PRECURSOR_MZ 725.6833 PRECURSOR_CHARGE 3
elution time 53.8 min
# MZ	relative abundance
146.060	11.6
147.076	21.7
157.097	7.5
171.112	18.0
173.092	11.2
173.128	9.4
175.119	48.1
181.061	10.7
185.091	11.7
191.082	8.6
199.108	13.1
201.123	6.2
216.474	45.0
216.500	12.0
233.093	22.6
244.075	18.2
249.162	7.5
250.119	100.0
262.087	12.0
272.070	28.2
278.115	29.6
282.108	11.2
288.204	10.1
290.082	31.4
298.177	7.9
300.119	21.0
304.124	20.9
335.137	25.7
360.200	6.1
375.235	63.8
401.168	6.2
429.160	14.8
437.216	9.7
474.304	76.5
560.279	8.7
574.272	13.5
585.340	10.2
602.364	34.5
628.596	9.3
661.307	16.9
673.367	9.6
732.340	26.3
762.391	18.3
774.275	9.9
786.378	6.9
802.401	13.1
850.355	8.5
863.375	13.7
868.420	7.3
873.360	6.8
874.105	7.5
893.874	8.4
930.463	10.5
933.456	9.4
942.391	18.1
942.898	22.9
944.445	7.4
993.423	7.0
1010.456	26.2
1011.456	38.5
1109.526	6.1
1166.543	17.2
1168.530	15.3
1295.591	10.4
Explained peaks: 175.119 y1; 360.200 y3; 560.279 y5; 673.367 y6; 802.401 y7; 930.463 y8; 944.445 b9
Top hit: QPTVTSVC[Carbamidomethyl]AETAQELAEGQR
Confidence in the match: high
Competing matches: -
Modifications: carbamidomethylation on C8 | Molecular formula: C88H147N27O35S | Share of listed intensity explained: 9% | Bonds covered: 7 of 19 | Species: Bos taurus | Neutral mass: 2174.028 Da | Residues whose order the peaks leave open: Q1-A9, E10-A12, A16-E17, G18-Q19
Likely also present: EC[Carbamidomethyl]PSDEC[Carbamidomethyl]GAGVFMASHFDR, charge 3, m/z 724.62; its peaks: 290.082 b2; 437.216 y3; 574.272 y4; 661.307 y5; 732.340 y6; 1010.456 y8; 1109.526 y9; 1166.543 y10

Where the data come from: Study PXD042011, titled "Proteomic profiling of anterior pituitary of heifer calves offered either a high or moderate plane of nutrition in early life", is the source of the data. The sample originates from Bos taurus. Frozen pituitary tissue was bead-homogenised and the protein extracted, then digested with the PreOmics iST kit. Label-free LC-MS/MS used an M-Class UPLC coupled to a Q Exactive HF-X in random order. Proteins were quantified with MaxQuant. Experimental condition: material: anterior pituitary; treatment: high plane of nutrition; time: 21 weeks of age. Proteins were subjected to digestion with trypsin. The data were collected using HCD fragmentation.